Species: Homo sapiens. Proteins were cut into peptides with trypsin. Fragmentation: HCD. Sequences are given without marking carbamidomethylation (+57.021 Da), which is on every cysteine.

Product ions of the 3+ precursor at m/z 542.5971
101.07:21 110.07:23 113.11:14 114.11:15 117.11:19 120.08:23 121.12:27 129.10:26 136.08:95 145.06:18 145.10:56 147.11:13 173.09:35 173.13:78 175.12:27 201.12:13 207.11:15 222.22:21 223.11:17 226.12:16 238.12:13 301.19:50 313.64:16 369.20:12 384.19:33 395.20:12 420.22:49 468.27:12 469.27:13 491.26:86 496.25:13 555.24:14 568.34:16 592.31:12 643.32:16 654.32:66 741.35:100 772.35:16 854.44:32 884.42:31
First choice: TASEPSAQLSYASTGR
Match confidence: 90%
Also possible: none
Modifications: none
Calculated mass: 1624.7693 Da
Intensity explained: 61%
Backbone bonds with an ion: 7 of 15
From protein: Exocyst complex component 4 (EXOC4, Q96A65)
Residues: 408-423
Taxon: Homo sapiens
Ions assigned:
101.07 21 immonium Q
110.07 23 ?
113.11 14 ?
114.11 15 ?
117.11 19 ?
120.08 23 ?
121.12 27 ?
129.10 26 ?
136.08 95 immonium Y
145.06 18 ?
145.10 56 a2
147.11 13 ?
173.09 35 b2
173.13 78 internal-LS-CO
175.12 27 y1
201.12 13 internal-LS
207.11 15 ?
222.22 21 ?
223.11 17 ?
226.12 16 ?
238.12 13 ?
301.19 50 ?
313.64 16 ?
369.20 12 ?
384.19 33 internal-PSAQ
395.20 12 ?
420.22 49 y4
468.27 12 ?
469.27 13 ?
491.26 86 y5
496.25 13 ?
555.24 14 b6-H2O
568.34 16 ?
592.31 12 ?
643.32 16 ?
654.32 66 y6
741.35 100 y7
772.35 16 b8
854.44 32 y8
884.42 31 ?